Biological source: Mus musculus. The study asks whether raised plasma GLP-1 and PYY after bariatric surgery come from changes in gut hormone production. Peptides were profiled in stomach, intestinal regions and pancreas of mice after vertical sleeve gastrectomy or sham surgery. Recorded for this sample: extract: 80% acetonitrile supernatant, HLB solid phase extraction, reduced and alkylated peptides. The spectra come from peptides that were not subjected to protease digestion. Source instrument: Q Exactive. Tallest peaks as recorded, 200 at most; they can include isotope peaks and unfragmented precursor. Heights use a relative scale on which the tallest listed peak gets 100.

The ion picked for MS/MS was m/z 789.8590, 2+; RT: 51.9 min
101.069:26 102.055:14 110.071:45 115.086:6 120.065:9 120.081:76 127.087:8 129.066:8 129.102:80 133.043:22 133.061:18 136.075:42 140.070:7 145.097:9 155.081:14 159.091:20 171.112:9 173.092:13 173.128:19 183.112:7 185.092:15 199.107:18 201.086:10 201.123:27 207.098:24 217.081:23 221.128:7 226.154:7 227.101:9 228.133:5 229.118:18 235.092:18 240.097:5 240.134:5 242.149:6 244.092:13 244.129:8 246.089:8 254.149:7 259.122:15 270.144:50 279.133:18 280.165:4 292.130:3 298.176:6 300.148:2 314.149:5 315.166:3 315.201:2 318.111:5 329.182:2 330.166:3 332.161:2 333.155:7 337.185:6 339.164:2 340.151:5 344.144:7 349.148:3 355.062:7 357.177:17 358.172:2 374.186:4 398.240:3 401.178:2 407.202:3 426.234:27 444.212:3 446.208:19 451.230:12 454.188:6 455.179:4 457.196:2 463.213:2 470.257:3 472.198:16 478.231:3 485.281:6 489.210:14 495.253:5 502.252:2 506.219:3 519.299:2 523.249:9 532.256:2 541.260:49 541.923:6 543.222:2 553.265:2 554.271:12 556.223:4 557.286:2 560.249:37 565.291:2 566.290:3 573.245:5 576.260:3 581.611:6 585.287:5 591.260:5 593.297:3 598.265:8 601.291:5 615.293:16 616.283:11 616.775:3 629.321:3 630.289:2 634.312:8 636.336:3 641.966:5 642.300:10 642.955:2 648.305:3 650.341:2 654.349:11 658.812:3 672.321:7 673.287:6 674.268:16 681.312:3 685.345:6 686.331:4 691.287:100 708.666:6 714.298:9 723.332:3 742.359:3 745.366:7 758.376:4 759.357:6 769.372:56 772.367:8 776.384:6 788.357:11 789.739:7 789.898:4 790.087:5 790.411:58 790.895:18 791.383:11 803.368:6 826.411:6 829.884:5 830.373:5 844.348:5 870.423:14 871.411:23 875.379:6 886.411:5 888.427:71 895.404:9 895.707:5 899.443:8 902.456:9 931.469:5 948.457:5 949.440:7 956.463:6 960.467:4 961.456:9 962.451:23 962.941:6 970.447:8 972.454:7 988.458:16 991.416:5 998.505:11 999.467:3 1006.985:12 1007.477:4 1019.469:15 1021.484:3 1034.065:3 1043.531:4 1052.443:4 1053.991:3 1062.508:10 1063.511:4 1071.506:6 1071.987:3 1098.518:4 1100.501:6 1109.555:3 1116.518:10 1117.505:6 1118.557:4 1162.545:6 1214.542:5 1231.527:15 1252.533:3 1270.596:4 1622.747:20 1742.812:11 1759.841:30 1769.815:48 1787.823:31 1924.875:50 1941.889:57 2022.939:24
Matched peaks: y1-H2O+ = 102.055 | y1+ = 120.065 | y2-H2O+ = 217.081 | y2+ = 235.092 | b2+ = 246.089 | internal PSL-H2O = 280.165 | internal PSL = 298.176 | internal KDA = 315.166 | internal DAM = 318.111 | internal SLQ = 329.182 | y3-H2O+ = 330.166 | internal DLD = 344.144 | internal LQD = 357.177 | internal NKD = 358.172 | b3+ = 374.186 | internal PSLQ = 426.234 | internal KDAM = 446.208 | internal LQDL = 470.257 | b4+ = 489.210 | a5+ = 532.256 | internal PSLQD = 541.260 | b5-NH3+ = 543.222 | b5+ = 560.249 | y5-H2O+ = 573.245 | y5+ = 591.260 | b11++ = 616.283 | internal PSLQDL = 654.349 | y12-NH3++ = 658.812 | b6-H2O+ = 673.287 | b6-NH3+ = 674.268 | y6-H2O+ = 686.331 | b6+ = 691.287 | y8-H2O+ = 870.423 | y8-NH3+ = 871.411 | b8+ = 875.379 | y8+ = 888.427 | a9+ = 960.467 | b9-H2O+ = 970.447 | b9+ = 988.458 | y9+ = 1019.469 | b10-H2O+ = 1098.518 | b10+ = 1116.518 | b11+ = 1231.527
Peptide call: MNKDAMPSLQDLDT [firm]
Mods: none | Calculated mass: 1577.7065 Da | Precursor error: -2.0 ppm | Intensity explained: 27% | Organism: Mus musculus | Order not shown by the fragments: M1-N2, P7-S8